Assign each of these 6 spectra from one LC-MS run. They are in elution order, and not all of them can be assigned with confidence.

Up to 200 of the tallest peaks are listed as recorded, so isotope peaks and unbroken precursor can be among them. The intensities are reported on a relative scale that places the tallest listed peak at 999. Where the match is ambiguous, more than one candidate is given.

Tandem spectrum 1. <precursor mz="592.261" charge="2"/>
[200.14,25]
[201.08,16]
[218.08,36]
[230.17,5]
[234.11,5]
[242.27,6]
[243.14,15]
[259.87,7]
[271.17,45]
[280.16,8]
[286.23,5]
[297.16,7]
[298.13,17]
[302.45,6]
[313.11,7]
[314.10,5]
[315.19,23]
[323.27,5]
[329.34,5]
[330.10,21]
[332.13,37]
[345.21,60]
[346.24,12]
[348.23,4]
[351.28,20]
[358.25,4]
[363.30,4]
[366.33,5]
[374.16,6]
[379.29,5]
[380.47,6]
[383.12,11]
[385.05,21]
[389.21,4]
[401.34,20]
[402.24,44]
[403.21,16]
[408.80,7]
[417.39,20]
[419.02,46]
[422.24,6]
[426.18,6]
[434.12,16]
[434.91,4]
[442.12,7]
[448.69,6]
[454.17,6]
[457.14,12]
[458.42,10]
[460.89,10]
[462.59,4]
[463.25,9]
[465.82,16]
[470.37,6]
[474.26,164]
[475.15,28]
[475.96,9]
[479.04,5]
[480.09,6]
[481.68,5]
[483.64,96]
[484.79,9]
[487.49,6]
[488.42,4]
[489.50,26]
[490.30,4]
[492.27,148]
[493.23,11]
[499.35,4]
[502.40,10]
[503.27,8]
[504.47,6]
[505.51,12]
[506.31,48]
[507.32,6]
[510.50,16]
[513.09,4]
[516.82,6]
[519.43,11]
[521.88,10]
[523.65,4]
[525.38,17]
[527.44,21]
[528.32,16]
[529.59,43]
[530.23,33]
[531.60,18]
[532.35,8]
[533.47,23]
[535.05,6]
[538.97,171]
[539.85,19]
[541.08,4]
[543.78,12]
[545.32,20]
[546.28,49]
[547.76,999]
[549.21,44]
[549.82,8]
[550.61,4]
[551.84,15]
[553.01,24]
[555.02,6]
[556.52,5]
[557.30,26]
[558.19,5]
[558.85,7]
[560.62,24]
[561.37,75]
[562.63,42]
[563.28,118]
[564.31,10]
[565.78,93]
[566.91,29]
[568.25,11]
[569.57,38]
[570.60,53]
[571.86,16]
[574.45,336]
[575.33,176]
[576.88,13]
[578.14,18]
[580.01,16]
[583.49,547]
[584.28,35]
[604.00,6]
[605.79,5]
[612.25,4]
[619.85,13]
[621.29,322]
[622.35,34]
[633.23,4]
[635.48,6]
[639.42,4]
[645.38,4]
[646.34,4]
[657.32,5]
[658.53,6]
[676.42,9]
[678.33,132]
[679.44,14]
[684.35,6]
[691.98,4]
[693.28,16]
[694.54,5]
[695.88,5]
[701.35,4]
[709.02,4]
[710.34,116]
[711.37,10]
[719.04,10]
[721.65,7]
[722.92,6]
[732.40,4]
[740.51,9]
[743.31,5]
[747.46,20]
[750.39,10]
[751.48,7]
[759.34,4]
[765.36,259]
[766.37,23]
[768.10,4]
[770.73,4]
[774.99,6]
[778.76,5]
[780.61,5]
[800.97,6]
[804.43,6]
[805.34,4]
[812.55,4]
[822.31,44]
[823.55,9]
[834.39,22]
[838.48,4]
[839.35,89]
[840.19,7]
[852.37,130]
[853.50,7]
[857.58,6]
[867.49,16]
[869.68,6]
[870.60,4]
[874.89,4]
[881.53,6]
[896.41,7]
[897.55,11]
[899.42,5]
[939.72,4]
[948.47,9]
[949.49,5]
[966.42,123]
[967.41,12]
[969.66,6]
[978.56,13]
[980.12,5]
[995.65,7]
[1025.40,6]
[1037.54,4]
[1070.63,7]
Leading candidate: (cam)-MREFGSSNQA, 0.75
Observed mass: 1182.507 Da
Marked peaks:
| m/z | ion |
|---|---|
| 218.08 | y2 |
| 332.13 | y3 |
| 506.31 | y5 |
| 563.28 | y6 |
| 710.34 | y7 |
| 839.35 | y8 |
| 345.21 | b2 |
| 474.26 | b3 |
| 621.29 | b4 |
| 678.33 | b5 |
| 765.36 | b6 |
| 852.37 | b7 |
| 966.42 | b8 |
| 483.64 | b8 2+ |
| 547.76 | b9 2+ |
| 200.14 | y2-H2O |
| 315.19 | y3-NH3 |
| 402.24 | y4-NH3 |
| 545.32 | y6-H2O |
| 546.28 | y6-NH3 |
| 822.31 | y8-NH3 |
| 834.39 | b7-H2O |
| 583.49 | prec-H2O 2+ |
| 403.21 | y4-NH3 iso1 |
| 475.15 | b3 iso1 |
| 507.32 | y5 iso1 |
| 564.31 | y6 iso1 |
| 622.35 | b4 iso1 |
| 679.44 | b5 iso1 |
| 711.37 | y7 iso1 |
| 766.37 | b6 iso1 |
| 840.19 | y8 iso1 |
| 853.50 | b7 iso1 |
| 967.41 | b8 iso1 |

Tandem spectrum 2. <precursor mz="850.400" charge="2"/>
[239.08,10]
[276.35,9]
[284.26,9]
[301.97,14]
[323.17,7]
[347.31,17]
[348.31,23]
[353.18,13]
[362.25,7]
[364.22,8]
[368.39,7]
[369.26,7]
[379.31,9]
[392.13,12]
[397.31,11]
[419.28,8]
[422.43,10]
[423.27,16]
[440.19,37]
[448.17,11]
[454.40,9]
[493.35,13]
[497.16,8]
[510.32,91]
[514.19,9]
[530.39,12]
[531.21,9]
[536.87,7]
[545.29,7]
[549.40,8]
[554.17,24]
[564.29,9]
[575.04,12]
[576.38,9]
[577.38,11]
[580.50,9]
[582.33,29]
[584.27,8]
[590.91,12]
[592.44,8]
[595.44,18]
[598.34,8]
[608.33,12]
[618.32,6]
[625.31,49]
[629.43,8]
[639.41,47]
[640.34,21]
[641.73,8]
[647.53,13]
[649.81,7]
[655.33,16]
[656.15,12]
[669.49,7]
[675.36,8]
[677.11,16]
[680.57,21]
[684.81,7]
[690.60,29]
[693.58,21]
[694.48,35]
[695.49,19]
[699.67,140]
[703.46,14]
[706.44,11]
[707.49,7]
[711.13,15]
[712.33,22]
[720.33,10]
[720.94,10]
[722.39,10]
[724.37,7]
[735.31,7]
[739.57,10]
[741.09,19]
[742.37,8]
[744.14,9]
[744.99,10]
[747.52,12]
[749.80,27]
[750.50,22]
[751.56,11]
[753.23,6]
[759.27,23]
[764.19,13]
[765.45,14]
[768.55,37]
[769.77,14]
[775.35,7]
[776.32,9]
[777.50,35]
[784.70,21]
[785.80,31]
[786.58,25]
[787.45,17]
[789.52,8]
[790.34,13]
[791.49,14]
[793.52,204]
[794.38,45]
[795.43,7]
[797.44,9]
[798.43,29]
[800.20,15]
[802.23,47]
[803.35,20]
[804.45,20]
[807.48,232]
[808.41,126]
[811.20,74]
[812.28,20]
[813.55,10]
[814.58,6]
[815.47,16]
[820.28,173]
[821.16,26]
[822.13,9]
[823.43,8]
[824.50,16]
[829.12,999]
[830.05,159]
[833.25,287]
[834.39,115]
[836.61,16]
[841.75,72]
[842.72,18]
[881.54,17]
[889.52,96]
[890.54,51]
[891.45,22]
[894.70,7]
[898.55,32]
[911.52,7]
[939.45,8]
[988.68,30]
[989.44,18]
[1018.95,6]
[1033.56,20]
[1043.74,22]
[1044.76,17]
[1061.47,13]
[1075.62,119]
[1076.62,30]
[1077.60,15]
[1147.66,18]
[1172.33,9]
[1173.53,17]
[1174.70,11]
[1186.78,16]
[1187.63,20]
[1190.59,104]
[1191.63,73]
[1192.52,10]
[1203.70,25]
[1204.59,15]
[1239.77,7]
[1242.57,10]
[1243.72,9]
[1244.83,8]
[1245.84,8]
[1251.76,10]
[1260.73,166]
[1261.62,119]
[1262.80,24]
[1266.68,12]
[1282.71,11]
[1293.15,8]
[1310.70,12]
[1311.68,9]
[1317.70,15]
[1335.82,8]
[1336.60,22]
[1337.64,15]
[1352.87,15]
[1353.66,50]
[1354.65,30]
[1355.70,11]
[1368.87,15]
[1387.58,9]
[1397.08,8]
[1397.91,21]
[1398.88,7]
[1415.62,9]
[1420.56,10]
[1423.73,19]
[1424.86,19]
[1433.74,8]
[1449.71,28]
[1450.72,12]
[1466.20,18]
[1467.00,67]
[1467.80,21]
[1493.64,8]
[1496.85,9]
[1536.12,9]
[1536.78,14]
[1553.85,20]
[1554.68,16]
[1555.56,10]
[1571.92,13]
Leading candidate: (carb)-ASTHGQSVSYEYISK, 0.85
Modifications: carbamylation on the N-terminus; Share of listed intensity explained: 28%; Observed mass: 1698.785 Da
Marked peaks:
| m/z | ion |
|---|---|
| 510.32 | y4 |
| 639.41 | y5 |
| 889.52 | y7 |
| 988.68 | y8 |
| 1075.62 | y9 |
| 1203.70 | y10 |
| 1260.73 | y11 |
| 699.67 | y12 2+ |
| 440.19 | b4 |
| 625.31 | b6 |
| 712.33 | b7 |
| 898.55 | b9 |
| 1190.59 | b11 |
| 1353.66 | b12 |
| 1553.85 | b14 |
| 694.48 | b7-H2O |
| 1336.60 | b12-NH3 |
| 1449.71 | b13-NH3 |
| 793.52 | y14 2+ or b8-H2O |
| 640.34 | y5 iso1 |
| 695.49 | b7-H2O iso1 |
| 890.54 | y7 iso1 |
| 1076.62 | y9 iso1 |
| 1191.63 | b11 iso1 |
| 1204.59 | y10 iso1 |
| 1261.62 | y11 iso1 |
| 1337.64 | b12-NH3 iso1 |
| 1354.65 | b12 iso1 |
| 1450.72 | b13-NH3 iso1 |
| 1554.68 | b14 iso1 |

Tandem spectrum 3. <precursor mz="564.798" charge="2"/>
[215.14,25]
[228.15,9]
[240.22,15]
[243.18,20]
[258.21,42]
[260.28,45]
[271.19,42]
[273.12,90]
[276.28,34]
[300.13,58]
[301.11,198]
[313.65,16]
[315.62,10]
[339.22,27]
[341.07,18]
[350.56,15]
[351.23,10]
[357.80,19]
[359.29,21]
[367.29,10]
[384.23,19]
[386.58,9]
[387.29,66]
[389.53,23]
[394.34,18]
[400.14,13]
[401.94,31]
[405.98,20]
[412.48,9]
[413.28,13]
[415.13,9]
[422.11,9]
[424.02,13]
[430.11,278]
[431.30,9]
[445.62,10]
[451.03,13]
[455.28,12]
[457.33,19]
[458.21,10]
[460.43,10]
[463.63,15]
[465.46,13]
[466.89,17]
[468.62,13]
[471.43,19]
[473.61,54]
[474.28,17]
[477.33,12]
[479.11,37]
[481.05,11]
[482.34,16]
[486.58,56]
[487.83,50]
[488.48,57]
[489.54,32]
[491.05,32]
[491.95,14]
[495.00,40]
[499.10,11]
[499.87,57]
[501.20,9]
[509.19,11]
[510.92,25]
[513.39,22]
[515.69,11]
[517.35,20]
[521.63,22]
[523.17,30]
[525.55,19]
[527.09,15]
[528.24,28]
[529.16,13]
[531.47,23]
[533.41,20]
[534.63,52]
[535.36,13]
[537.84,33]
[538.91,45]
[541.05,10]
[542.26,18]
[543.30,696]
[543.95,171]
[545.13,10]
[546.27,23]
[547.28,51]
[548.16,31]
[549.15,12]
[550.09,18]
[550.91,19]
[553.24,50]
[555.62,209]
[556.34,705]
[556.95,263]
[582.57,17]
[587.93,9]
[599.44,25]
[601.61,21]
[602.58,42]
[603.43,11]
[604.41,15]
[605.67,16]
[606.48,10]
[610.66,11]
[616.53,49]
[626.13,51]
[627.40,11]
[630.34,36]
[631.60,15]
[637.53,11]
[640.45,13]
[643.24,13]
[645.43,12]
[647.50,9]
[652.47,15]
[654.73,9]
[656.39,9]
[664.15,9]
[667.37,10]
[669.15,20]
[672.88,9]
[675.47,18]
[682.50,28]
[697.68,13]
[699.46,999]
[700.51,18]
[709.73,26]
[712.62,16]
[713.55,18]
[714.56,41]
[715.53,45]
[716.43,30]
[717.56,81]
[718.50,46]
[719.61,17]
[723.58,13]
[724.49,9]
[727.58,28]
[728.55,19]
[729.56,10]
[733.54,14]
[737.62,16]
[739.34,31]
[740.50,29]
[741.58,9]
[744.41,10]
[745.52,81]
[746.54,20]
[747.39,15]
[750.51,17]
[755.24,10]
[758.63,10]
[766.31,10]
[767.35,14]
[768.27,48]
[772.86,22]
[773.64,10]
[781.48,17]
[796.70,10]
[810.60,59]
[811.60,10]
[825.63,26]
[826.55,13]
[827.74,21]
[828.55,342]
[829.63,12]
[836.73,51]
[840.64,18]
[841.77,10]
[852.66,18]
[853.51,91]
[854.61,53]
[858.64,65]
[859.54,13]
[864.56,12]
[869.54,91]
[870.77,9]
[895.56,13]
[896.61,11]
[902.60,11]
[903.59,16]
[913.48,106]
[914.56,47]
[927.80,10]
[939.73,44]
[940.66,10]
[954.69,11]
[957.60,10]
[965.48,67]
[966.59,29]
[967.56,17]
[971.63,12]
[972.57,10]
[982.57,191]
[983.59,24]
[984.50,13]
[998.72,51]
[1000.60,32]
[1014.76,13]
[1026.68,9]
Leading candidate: (carb)-SGLEPENVLK, 0.90
Modifications: carbamylation on the N-terminus; Share of listed intensity explained: 31%; Observed mass: 1127.581 Da
Marked peaks:
| m/z | ion |
|---|---|
| 260.28 | y2 |
| 359.29 | y3 |
| 699.46 | y6 |
| 828.55 | y7 |
| 998.72 | y9 |
| 301.11 | b3 |
| 430.11 | b4 |
| 869.54 | b8 |
| 982.57 | b9 |
| 810.60 | y7-H2O |
| 273.12 | a3 |
| 555.62 | prec-H2O 2+ |
| 431.30 | b4 iso1 |
| 700.51 | y6 iso1 |
| 811.60 | y7-H2O iso1 |
| 829.63 | y7 iso1 |
| 983.59 | b9 iso1 |

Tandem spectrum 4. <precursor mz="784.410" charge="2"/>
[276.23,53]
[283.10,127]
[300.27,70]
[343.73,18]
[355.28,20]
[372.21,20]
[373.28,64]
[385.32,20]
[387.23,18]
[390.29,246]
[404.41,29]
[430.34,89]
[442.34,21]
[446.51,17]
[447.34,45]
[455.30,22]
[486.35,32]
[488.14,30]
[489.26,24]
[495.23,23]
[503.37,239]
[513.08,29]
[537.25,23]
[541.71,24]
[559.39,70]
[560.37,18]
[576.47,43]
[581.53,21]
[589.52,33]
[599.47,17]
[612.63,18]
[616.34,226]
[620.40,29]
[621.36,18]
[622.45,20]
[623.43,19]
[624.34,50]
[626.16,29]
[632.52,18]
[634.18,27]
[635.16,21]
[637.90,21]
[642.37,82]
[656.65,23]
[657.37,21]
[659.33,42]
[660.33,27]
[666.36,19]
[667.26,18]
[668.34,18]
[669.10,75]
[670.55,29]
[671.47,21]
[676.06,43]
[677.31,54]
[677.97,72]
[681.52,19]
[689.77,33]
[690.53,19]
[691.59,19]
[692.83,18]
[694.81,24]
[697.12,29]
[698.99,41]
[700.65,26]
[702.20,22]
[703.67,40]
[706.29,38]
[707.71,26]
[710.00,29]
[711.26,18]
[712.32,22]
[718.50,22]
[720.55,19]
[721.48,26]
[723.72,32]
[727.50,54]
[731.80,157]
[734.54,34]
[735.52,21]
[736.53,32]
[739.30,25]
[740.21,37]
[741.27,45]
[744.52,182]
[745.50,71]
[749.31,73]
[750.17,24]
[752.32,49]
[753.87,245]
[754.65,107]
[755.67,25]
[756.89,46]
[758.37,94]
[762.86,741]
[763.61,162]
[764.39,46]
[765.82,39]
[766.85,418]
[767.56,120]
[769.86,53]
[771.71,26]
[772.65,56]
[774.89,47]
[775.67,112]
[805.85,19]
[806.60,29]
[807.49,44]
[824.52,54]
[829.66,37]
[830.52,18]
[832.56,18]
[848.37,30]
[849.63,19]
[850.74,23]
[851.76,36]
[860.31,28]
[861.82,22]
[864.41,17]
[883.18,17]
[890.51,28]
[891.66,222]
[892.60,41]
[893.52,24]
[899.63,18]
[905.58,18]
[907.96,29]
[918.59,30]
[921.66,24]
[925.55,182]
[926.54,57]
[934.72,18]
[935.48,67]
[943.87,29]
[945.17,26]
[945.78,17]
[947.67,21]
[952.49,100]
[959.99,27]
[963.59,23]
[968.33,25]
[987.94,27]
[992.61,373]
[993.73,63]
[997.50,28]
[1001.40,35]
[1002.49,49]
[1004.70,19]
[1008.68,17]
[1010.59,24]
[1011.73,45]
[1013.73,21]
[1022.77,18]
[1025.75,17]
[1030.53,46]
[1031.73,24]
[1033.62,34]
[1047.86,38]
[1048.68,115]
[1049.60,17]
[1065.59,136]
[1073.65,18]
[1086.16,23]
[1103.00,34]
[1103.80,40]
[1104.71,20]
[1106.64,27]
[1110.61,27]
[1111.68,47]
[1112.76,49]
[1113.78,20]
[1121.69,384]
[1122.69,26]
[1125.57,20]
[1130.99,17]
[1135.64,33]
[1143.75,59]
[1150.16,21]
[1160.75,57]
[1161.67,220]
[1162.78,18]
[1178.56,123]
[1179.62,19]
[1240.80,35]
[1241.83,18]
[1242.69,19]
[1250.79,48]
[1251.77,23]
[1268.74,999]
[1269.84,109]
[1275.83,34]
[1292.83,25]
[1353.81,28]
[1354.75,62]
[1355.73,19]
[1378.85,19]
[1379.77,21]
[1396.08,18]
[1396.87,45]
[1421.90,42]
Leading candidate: K(carb)QFETFQILNEK, 0.60; alternatively (carb)-KQFETFQILNEK, 0.30
The peaks do not settle the modification site.
Observed mass: 1566.805 Da
Marked peaks (best match):
| m/z | ion |
|---|---|
| 276.23 | y2 |
| 390.29 | y3 |
| 503.37 | y4 |
| 616.34 | y5 |
| 744.52 | y6 |
| 891.66 | y7 |
| 992.61 | y8 |
| 1121.69 | y9 |
| 1268.74 | y10 |
| 1396.87 | y11 |
| 300.27 | b2 |
| 447.34 | b3 |
| 677.31 | b5 |
| 824.52 | b6 |
| 952.49 | b7 |
| 1065.59 | b8 |
| 1178.56 | b9 |
| 1292.83 | b10 |
| 486.35 | y4-NH3 |
| 727.50 | y6-NH3 |
| 1379.77 | y11-NH3 |
| 283.10 | b2-NH3 |
| 430.34 | b3-NH3 |
| 559.39 | b4-NH3 |
| 935.48 | b7-NH3 |
| 1048.68 | b8-NH3 |
| 1160.75 | b9-H2O |
| 1161.67 | b9-NH3 |
| 775.67 | prec-H2O 2+ |
| 560.37 | b4-NH3 iso1 |
| 745.50 | y6 iso1 |
| 892.60 | y7 iso1 |
| 993.73 | y8 iso1 |
| 1049.60 | b8-NH3 iso1 |
| 1122.69 | y9 iso1 |
| 1162.78 | b9-NH3 iso1 |
| 1179.62 | b9 iso1 |
| 1269.84 | y10 iso1 |

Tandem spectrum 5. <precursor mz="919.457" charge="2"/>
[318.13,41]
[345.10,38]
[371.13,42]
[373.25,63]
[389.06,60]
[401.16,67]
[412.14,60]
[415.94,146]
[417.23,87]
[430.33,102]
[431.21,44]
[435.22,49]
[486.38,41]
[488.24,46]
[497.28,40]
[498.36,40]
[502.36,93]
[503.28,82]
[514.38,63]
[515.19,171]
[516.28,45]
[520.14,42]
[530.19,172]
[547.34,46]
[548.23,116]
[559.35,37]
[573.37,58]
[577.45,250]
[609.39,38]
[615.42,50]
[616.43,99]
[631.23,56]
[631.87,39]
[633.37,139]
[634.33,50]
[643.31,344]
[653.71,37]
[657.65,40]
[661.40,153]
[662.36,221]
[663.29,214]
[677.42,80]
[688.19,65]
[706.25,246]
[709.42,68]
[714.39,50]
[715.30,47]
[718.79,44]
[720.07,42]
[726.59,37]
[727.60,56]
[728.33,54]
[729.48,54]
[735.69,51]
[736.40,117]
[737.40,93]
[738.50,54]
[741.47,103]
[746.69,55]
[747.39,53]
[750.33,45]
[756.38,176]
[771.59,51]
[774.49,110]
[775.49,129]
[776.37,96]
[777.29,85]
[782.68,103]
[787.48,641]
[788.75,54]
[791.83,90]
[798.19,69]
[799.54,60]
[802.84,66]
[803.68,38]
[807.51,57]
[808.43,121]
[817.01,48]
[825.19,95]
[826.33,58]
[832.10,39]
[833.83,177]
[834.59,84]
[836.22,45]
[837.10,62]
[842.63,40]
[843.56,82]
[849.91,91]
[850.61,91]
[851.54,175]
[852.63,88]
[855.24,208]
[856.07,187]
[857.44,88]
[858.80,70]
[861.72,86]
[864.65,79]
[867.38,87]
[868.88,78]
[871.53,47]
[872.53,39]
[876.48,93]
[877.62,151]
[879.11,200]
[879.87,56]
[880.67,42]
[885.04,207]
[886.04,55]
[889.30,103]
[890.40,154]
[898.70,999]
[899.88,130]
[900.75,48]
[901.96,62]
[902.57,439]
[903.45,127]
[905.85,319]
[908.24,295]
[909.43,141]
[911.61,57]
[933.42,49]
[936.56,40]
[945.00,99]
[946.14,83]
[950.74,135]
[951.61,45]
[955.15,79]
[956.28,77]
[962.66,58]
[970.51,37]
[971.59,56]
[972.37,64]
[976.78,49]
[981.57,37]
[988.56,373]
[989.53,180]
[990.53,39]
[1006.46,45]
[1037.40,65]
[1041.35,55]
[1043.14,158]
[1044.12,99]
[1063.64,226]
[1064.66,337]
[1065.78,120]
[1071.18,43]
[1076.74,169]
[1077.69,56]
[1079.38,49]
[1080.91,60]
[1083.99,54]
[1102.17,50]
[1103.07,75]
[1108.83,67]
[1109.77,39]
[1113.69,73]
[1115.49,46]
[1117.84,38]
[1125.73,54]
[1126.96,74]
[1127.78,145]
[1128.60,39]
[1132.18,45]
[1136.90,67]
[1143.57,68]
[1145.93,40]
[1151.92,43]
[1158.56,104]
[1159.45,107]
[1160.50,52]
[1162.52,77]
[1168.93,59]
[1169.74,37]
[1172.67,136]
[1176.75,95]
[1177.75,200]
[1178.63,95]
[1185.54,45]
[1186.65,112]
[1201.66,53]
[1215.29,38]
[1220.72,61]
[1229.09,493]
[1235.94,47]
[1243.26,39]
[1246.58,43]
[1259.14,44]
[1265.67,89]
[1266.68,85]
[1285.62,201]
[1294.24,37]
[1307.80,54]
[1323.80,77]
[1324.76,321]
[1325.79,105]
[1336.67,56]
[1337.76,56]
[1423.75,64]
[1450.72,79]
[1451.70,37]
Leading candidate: (carb)-EGDAVFINVNYAIQNK, 0.40
Observed mass: 1836.899 Da
Marked peaks:
| m/z | ion |
|---|---|
| 502.36 | y4 |
| 573.37 | y5 |
| 736.40 | y6 |
| 850.61 | y7 |
| 1063.64 | y9 |
| 1176.75 | y10 |
| 1323.80 | y11 |
| 345.10 | b3 |
| 515.19 | b5 |
| 662.36 | b6 |
| 775.49 | b7 |
| 889.30 | b8 |
| 988.56 | b9 |
| 1265.67 | b11 |
| 1336.67 | b12 |
| 497.28 | b5-H2O |
| 871.53 | b8-H2O |
| 970.51 | b9-H2O |
| 516.28 | b5 iso1 |
| 989.53 | b9 iso1 |
| 1266.68 | b11 iso1 |
| 1337.76 | b12 iso1 |

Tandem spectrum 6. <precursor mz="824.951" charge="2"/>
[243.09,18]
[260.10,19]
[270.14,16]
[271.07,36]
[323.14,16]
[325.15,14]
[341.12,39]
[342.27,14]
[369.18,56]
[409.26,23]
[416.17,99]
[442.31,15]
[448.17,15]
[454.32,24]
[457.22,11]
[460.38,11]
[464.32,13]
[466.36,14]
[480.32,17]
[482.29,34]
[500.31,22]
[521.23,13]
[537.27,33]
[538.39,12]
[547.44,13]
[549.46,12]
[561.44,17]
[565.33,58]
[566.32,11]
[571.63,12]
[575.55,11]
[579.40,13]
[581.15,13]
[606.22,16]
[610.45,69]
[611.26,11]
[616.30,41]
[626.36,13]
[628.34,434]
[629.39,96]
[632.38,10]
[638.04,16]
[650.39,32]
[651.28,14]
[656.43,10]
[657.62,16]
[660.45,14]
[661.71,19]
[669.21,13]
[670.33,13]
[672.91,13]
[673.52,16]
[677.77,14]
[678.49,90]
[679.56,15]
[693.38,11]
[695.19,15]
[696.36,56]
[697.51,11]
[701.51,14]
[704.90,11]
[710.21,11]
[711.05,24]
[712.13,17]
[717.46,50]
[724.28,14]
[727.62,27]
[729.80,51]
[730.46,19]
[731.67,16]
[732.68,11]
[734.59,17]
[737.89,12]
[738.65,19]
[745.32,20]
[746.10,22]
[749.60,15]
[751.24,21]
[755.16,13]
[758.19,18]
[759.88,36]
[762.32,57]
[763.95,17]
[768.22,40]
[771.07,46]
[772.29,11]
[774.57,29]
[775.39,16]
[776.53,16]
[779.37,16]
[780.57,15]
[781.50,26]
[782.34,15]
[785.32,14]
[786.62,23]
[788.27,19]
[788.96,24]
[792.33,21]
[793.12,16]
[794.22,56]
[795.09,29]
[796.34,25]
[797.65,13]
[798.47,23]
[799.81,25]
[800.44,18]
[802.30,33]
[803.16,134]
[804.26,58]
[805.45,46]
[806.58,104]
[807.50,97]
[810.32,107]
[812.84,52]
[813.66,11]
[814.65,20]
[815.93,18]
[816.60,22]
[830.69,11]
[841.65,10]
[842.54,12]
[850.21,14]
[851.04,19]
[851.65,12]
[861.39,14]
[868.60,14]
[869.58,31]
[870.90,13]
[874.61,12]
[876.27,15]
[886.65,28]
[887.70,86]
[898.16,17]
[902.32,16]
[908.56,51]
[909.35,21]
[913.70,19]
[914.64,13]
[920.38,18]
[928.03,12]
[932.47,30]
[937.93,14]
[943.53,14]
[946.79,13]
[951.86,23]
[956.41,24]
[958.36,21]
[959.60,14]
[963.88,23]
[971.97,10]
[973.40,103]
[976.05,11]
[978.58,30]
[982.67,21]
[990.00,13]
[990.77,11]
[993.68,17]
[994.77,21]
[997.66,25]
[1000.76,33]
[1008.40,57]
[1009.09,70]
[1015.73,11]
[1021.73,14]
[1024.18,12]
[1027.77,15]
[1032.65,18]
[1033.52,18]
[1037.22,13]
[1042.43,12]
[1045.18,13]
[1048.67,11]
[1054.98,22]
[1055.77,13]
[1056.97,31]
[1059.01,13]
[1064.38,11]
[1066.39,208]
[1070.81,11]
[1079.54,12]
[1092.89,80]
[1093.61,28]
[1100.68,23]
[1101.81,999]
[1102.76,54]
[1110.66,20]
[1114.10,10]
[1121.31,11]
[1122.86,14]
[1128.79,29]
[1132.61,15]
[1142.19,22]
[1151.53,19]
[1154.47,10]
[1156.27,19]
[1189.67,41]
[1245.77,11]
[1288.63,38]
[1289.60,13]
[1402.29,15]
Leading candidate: (carb)-SFNEQLGLTGVVLTK, 0.40
Observed mass: 1647.887 Da
Marked peaks:
| m/z | ion |
|---|---|
| 616.30 | y6 |
| 717.46 | y7 |
| 416.17 | y8 2+ |
| 887.70 | y9 |
| 1000.76 | y10 |
| 1128.79 | y11 |
| 762.32 | b6 |
| 932.47 | b8 |
| 1189.67 | b11 |
| 1288.63 | b12 |
| 869.58 | y9-H2O |
| 982.67 | y10-H2O |
| 745.32 | b6-NH3 |
| 802.30 | b7-NH3 |
| 1289.60 | b12 iso1 |

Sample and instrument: Organism(s): Bacillus subtilis subsp. subtilis str. 168. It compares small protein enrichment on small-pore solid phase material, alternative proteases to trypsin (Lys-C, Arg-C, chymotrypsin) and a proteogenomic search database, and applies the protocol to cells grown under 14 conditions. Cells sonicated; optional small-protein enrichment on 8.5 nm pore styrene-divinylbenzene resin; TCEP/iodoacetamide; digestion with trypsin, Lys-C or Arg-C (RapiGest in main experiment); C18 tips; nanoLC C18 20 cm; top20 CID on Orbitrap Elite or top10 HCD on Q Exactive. Conditions of this sample: strain: 168 trp+; material: cells; extract: Lys-C digest; method: LTQ Orbitrap Elite, CID. The proteins had been digested by trypsin. Fragmented by CID. MS2 resolution: low (0.5 m/z tolerance).